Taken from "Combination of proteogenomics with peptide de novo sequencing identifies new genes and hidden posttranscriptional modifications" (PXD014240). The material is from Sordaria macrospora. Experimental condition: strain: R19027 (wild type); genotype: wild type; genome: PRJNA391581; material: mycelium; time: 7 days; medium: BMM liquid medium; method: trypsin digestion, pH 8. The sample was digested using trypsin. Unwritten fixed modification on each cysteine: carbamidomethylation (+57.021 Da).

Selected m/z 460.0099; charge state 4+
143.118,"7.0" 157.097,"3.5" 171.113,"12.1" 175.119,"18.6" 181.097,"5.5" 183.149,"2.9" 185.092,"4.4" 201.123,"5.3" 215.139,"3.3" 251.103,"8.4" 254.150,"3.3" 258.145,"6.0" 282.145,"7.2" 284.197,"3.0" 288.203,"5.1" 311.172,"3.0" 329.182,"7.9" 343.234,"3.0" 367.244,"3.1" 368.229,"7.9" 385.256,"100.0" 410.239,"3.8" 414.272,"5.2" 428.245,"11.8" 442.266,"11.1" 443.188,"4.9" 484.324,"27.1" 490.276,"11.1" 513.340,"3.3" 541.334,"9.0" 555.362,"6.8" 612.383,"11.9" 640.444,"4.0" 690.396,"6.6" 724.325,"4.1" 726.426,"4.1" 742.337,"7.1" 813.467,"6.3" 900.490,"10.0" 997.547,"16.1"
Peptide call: VAITGVPTTPSSNGAVPLR
Est. probability: 0.99
Elemental formula: C80H137N23O26
Precursor mass error: -0.0 ppm
Explained intensity: 75%
Bonds covered: 13 of 18
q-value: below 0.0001
Organism: Sordaria macrospora
Annotation: 175.119 y1, 288.203 y2, 385.256 y3, 484.324 y4, 555.362 y5, 612.383 y6, 726.426 y7, 900.490 y9, 997.547 y10, 171.113 b2, 284.197 b3, 442.266 b5, 541.334 b6, 367.244 y3-H2O, 368.229 y3-NH3, 143.118 a2, 414.272 a5, 513.340 a6, 157.097 internal GV, 185.092 internal PS, 215.139 internal IT, 254.150 internal GVP, 258.145 internal TGV, 443.188 internal PSSNG